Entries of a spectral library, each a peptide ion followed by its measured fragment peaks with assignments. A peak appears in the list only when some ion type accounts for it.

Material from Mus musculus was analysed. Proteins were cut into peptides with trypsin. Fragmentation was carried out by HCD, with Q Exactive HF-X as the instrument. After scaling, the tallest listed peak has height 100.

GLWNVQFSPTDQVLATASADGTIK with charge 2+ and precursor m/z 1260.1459
- [301.130 38] (internal WN)
- [418.269 17] (y4)
- [471.234 25] (b4)
- [533.289 14] (y5)
- [553.276 32] (b5-NH3)
- [570.305 41] (b5)
- [604.330 12] (y6)
- [681.339 22] (b6-NH3)
- [691.364 32] (y7)
- [698.357 13] (b6)
- [762.400 27] (y8)
- [828.406 34] (b7-NH3)
- [845.436 16] (b7)
- [863.446 36] (y9)
- [914.463 13] (b8-H2O)
- [915.444 17] (b8-NH3)
- [934.487 37] (y10)
- [1047.568 40] (y11)
- [1146.629 14] (y12)
- [1274.702 20] (y13)
- [1587.829 100] (y16)
- [1674.856 81] (y17)
- [1821.941 54] (y18)
- [1932.964 27] (y19-NH3)
- [1950.000 22] (y19)
Confidence in the match: very strong

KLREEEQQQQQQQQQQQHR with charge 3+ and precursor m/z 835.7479
- [175.119 88] (y1)
- [257.125 27] (internal QQ)
- [312.178 83] (y2)
- [385.182 20] (internal QQQ)
- [440.235 56] (y3)
- [568.292 79] (y4)
- [649.327 31] (b10++)
- [696.350 76] (y5)
- [713.360 21] (b11++)
- [777.383 21] (b12++)
- [777.892 35] (b12++ 13C)
- [785.424 35] (b6)
- [824.414 100] (y6)
- [913.467 39] (b7)
- [952.471 79] (y7)
- [1041.524 47] (b8)
- [1080.528 68] (y8)
- [1169.602 34] (b9)
- [1191.557 23] (y9-NH3)
- [1208.567 61] (y9)
- [1297.663 34] (b10)
- [1336.625 22] (y10)
Confidence in the match: very strong